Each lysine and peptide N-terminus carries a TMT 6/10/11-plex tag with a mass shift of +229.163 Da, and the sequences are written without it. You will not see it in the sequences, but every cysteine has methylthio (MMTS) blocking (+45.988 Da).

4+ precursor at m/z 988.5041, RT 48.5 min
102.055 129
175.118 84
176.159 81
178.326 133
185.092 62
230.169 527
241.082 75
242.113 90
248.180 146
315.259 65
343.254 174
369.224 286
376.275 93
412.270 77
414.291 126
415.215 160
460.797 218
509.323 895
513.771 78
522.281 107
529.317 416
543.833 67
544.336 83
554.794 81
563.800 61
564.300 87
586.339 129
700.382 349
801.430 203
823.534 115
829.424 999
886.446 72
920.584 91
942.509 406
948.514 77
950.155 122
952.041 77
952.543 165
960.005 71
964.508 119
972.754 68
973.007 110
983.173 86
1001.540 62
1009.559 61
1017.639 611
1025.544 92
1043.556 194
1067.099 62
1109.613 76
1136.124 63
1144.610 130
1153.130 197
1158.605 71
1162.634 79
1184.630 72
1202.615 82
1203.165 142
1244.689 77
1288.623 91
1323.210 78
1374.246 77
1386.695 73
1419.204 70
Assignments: y1 +R (175.12), y3 +PP (369.22), y5 +PK (823.53), y5++ (412.27), y6 +P (920.58), y6++ (460.80), y7 +P (1017.64), y7++ (509.32), y8 +S(ph) (1184.63), y16++ (1158.61), b1 +I (343.25), b2 +A (414.29), b3 +D (529.32), b4 +G (586.34), b5 +N (700.38), b6 +E (829.42), b7 +I (942.51), b8 +T (1043.56), b9 +T (1144.61), y8-H3PO4++ (543.83), y12-H2O++ (948.51), y13-H3PO4++ (952.04), y14-H3PO4++ (1009.56), y16-H3PO4++ (1109.61), y17-H3PO4++ (1153.13), b8-H2O (1025.54), a1 (315.26), a6 (801.43), imm. E (102.06), intact tag (230.17), y8-H3PO4++ M+1 (544.34), y13-H3PO4++ M+1 (952.54)
Possible sequences:
- IADGNEITTGTM(ox)VSSIDSEKQDS(ph)PPPKPPR [high]
Molecular formula: C157[13C]12H280N40[15N]3O60PS | Bond coverage: 16 of 29 | Taxon: Mus musculus | Measured neutral mass: 3949.987 Da | Stretches of unproven order: G10-S14, S15-D22, P26-K27

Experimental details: The sample comes from Mus musculus. Proteolysis was carried out with trypsin. Instrument | Orbitrap Fusion Lumos.